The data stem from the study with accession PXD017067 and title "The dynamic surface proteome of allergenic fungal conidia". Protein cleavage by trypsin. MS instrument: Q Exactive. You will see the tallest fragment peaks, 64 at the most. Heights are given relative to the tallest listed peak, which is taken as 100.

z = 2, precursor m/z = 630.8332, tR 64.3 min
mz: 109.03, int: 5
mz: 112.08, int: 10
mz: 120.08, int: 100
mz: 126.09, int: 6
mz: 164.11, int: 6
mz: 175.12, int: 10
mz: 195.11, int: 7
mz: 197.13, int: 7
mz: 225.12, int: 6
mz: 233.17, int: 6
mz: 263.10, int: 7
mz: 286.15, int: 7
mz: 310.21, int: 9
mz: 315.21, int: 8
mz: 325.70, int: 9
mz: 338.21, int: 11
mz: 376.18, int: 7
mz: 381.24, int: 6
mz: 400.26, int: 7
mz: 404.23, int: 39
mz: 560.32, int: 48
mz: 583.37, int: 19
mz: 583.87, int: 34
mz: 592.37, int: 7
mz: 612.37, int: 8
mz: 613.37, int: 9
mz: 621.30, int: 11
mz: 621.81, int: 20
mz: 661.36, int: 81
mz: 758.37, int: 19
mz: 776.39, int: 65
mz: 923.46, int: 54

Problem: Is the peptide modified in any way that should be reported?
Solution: Yes. Reportable: cyclisation to pyroglutamate on the N-terminus.

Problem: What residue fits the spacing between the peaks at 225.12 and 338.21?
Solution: Between the peaks lies a gap of 113.09, matching leucine or isoleucine (L/I), for which the residue mass is 113.08.

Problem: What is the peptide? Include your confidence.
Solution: (-17.03)-QIIFDTGVTQR
ID confidence: high

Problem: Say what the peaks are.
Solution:
* 120.08 = immonium F
* 175.12 = y1
* 197.13 = a2
* 225.12 = b2
* 263.10 = int(FD)
* 286.15 = y2-NH3
* 310.21 = a3
* 338.21 = b3
* 404.23 = y3
* 560.32 = y5
* 661.36 = y6
* 758.37 = b7
* 776.39 = y7
* 923.46 = y8

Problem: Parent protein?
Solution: Multicopper oxidase abr1 (abr1, Q4WZB4, Aspergillus fumigatus), residues 347 to 357.

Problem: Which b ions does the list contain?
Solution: b2, b3 and b7.

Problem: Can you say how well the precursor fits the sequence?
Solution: The theoretical m/z is 630.8328, which gives an error of +0.7 ppm.